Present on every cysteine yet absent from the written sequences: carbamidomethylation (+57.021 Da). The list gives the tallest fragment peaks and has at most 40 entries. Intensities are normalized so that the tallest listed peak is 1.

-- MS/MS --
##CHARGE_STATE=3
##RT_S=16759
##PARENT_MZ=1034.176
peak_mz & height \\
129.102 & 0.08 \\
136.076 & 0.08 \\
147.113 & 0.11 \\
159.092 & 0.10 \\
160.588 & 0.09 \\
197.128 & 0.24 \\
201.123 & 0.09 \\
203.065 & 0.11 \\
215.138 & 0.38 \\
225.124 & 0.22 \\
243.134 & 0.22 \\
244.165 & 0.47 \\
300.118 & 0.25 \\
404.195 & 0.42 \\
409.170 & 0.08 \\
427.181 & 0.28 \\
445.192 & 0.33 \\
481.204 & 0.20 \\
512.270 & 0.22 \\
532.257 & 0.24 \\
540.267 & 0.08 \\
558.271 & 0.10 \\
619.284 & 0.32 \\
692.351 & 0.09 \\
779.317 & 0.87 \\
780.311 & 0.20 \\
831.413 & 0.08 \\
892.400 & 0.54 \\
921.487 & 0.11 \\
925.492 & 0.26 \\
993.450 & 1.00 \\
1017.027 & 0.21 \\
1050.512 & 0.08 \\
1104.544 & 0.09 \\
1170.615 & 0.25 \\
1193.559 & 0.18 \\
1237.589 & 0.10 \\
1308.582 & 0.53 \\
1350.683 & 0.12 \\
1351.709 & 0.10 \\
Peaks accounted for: {"147.11": "y1 +K", "244.17": "y2 +P", "404.20": "y3 +C", "532.26": "y5 +GA", "619.28": "y6 +S", "779.32": "y7 +C", "892.40": "y8 +L", "993.45": "y9 +T", "1193.56": "y11 +SL", "1308.58": "y12 +D", "1050.51": "y19^2+", "243.13": "b2 +EL", "445.19": "b4 +SD", "558.27": "b5 +I", "1350.68": "b12", "129.10": "y1-H2O", "225.12": "b2-H2O", "427.18": "b4-H2O", "540.27": "b5-H2O", "831.41": "b15-H2O^2+", "215.14": "a2", "201.12": "internal LS", "203.07": "internal SD", "159.09": "imm W"}
Top candidate: ELSDIWSAVHVLQNSIDSLTLCSGACPK
ID confidence: 99%
Molecular formula: C133H214N36O45S2
Monoisotopic mass: 3099.5005 Da
Matched intensity: 73%
Species: Homo sapiens
Measured neutral mass: 3099.506 Da

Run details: Organism of origin: Homo sapiens. Conditions of this sample: material: ejaculated spermatozoa. Enzyme used for proteolysis: trypsin. Fragmentation | HCD.